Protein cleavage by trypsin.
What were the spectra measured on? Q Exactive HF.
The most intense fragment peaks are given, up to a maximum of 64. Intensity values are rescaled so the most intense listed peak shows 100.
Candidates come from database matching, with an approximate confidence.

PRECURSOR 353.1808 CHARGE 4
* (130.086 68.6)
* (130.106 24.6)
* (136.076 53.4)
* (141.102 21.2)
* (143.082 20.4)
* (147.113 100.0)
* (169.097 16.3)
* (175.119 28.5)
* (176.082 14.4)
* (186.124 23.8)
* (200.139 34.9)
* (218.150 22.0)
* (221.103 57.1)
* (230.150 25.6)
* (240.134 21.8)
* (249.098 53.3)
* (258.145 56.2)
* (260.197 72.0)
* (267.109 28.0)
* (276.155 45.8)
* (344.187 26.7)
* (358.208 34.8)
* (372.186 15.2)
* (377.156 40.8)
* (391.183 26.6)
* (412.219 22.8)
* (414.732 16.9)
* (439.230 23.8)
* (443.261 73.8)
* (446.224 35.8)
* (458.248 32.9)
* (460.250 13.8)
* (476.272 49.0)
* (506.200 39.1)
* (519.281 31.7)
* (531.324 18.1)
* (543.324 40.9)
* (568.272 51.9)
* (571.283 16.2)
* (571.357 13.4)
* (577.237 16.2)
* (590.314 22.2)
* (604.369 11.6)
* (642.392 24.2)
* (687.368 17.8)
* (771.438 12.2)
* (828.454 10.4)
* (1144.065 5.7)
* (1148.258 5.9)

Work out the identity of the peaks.
130.086 = y1-17, 147.113 = y1, 249.098 = b2-18, 258.145 = y2-18, 267.109 = b2, 276.155 = y2, 344.187 = y6^2, 377.156 = b3-18, 391.183 = y3, 412.219 = int(PAKD), 446.224 = b8^2, 506.200 = b4-18, 519.281 = y4, 577.237 = b5-18, 590.314 = y5, 687.368 = y6

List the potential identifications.
EHQEAKPAKDEK
Match probability: 0.99

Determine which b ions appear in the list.
b2 and b8.